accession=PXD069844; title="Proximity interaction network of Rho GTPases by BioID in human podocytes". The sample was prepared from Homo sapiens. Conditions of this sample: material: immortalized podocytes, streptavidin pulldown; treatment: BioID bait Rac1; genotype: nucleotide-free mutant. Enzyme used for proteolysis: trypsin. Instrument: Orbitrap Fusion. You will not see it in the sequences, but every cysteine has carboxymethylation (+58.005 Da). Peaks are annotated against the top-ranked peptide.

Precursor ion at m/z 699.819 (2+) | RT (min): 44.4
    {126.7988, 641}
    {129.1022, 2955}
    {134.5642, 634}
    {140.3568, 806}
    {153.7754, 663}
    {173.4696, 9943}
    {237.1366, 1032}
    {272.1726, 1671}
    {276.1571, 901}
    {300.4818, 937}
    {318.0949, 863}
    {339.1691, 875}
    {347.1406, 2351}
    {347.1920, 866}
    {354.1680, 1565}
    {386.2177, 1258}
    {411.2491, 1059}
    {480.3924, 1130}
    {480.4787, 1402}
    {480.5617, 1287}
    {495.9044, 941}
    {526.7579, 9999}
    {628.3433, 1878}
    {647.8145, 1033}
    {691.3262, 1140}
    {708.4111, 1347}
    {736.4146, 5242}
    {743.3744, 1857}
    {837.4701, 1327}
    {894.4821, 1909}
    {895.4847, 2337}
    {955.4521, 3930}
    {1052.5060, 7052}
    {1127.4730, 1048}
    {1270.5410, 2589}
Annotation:
  272.1726 y2
  386.2177 y3
  628.3433 y5
  743.3744 y6
  955.4521 y8
  1052.5060 y9
  526.7579 y9²⁺
  1270.5410 y11
  347.1406 b3
  1127.4730 b10
Best candidate: KGCPPDDIENPR - 0.99
Modified residues: only the fixed ones; Chemical formula: C57H91N17O22S; Monoisotopic mass: 1397.6245 Da; Share of listed intensity explained: 44%; Protein's organism: Homo sapiens; Measured neutral mass: 1397.623 Da; Residues whose order the peaks leave open: G2-C3, P5-D6, I8-E9, P11-R12